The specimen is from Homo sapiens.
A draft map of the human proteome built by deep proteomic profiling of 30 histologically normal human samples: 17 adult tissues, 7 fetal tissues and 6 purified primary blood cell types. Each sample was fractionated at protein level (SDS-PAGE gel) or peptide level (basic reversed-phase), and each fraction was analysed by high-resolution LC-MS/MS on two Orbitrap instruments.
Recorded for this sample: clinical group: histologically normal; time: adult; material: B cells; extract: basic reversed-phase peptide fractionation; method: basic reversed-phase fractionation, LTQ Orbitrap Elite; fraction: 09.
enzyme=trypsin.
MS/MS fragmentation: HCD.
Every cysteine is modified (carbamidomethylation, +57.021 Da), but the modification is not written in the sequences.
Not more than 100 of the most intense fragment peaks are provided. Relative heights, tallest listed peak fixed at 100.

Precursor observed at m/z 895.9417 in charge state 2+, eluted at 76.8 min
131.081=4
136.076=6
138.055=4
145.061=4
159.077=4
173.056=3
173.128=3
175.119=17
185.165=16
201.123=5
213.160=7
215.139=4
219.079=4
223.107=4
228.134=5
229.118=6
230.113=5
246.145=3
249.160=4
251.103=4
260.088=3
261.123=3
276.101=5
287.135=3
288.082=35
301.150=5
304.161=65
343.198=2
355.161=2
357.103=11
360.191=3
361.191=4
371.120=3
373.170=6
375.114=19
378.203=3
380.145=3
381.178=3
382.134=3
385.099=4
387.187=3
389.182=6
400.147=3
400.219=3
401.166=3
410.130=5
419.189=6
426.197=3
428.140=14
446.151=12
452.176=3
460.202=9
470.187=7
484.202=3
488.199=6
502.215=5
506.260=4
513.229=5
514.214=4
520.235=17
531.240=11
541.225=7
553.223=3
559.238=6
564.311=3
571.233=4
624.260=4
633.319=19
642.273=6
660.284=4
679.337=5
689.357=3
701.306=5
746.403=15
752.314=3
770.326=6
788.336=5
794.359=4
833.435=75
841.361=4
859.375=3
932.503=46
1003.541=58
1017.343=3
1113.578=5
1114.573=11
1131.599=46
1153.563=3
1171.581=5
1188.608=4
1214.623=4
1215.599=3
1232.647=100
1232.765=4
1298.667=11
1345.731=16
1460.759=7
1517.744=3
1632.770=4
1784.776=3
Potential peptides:
#1 ASN(deam)GDITQAVSLLTDER	firm, 99%
Modifications: deamidation on N3; Precursor mass error: -0.3 ppm; Taxon: Homo sapiens
Interpreted peaks: 175.12 y1 +R, 304.16 y2 +E, 419.19 y3 +D, 520.24 y4 +T, 633.32 y5 +L, 746.40 y6 +L, 833.44 y7 +S, 932.50 y8 +V, 1003.54 y9 +A, 1131.60 y10 +Q, 1232.65 y11 +T, 1345.73 y12 +I, 1460.76 y13 +D, 159.08 b2 +AS, 446.15 b5 +N(deam)GD, 559.24 b6 +I, 660.28 b7 +T, 788.34 b8 +Q, 859.38 b9 +A, 287.14 y2-NH3, 1113.58 y10-H2O, 1114.57 y10-NH3, 428.14 b5-H2O, 541.23 b6-H2O, 642.27 b7-H2O, 770.33 b8-H2O, 841.36 b9-H2O, 131.08 a2, 531.24 a6, 145.06 internal-N(deam)G-CO, 173.06 internal-N(deam)G, 173.13 internal-SL-CO, 201.12 internal-SL, 215.14 internal-IT, 229.12 internal-DI, 230.11 internal-TQ, 260.09 internal-SN(deam)G, 288.08 internal-N(deam)GD, 301.15 internal-TQA, 343.20 internal-ITQ, 375.11 internal-SN(deam)GD, 387.19 internal-GDIT, 400.22 internal-TQAV, 401.17 internal-N(deam)GDI